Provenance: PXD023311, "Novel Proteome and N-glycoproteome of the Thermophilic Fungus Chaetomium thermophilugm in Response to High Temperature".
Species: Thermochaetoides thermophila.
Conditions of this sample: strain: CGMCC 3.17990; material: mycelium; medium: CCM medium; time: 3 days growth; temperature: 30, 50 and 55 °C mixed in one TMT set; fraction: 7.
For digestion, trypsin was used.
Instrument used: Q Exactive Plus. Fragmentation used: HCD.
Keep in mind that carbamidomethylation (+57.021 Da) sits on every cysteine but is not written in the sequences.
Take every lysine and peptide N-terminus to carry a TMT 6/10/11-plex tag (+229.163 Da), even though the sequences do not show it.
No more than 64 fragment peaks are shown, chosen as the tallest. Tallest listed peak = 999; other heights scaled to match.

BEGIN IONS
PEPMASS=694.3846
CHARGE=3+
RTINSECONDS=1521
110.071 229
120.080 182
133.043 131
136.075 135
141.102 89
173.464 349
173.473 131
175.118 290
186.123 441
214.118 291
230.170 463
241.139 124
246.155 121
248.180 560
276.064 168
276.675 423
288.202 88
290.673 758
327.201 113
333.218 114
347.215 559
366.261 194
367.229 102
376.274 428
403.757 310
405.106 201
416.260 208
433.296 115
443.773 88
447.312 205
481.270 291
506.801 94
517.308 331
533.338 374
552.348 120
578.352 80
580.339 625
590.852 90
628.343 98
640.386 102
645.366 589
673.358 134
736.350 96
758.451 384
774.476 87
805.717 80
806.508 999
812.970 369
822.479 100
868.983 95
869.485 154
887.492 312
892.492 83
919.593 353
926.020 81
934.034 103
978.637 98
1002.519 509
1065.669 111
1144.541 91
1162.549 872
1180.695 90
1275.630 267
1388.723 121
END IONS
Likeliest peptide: HNVLLICDEIQTGIAR
ID confidence: secure
Mods: only the fixed ones; Formula: C87[13C]4H154N25[15N]O27S; Calculated mass: 2080.1302 Da; Precursor error: +0.9 ppm; Explained intensity: 66%; Bonds covered: 14 of 15; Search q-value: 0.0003
Explained peaks: 110.071 Imm-H | 133.043 Imm-C(cam) | 175.118 y1 | 186.123 NV-CO internal | 214.118 NV internal | 230.170 cleaved tag | 241.139 b2(2+) | 246.155 y2 | 276.064 CD internal | 290.673 b3(2+) | 327.201 NVL internal | 347.215 b4(2+) | 367.229 b1 | 403.757 b5(2+) | 405.106 CDE internal | 416.260 y4 | 481.270 b2 | 517.308 y5 | 552.348 a3 | 580.339 b3 | 628.343 y6-NH3 | 645.366 y6 | 758.451 y7 | 806.508 b5 | 869.485 y8-H2O | 887.492 y8 | 919.593 b6 | 1002.519 y9 | 1144.541 y10-H2O | 1162.549 y10 | 1275.630 y11 | 1388.723 y12